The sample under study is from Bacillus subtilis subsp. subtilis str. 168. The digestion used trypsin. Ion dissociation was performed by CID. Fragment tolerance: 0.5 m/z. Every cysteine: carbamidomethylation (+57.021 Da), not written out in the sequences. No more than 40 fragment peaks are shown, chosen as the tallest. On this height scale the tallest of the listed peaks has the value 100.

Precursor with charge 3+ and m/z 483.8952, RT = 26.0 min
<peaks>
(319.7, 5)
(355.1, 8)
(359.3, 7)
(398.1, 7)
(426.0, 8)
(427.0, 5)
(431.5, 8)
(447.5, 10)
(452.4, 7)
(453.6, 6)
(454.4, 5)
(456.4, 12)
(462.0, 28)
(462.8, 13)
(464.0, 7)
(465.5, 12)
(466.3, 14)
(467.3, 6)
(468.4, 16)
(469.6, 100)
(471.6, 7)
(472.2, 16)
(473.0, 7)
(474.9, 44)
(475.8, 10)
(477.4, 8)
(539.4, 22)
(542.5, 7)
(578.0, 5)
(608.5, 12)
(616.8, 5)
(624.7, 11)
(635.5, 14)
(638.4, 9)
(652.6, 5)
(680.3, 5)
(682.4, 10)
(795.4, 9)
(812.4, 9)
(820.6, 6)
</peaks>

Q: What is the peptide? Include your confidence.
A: (carb)-HDASQDDVALAHK (prob. 85%)

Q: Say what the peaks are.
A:
  319.7 y6++
  355.1 y3
  447.5 b8-H2O++
  456.4 b8++
  468.4 y4
  539.4 y5
  542.5 y10++
  578.0 y11++
  635.5 y12++
  638.4 y6
  812.4 b7

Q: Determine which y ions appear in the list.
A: y3, y4, y5, y6, y10, y11 and y12.

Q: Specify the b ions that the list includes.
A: b7 and b8.

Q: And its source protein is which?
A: Uncharacterized protein YmaD (ymaD, O31790), residues 106 to 118.

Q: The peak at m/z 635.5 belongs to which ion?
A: m/z 635.5 is labelled y12++, which refers to the last 12 residues (DASQDDVALAHK), charge 2+.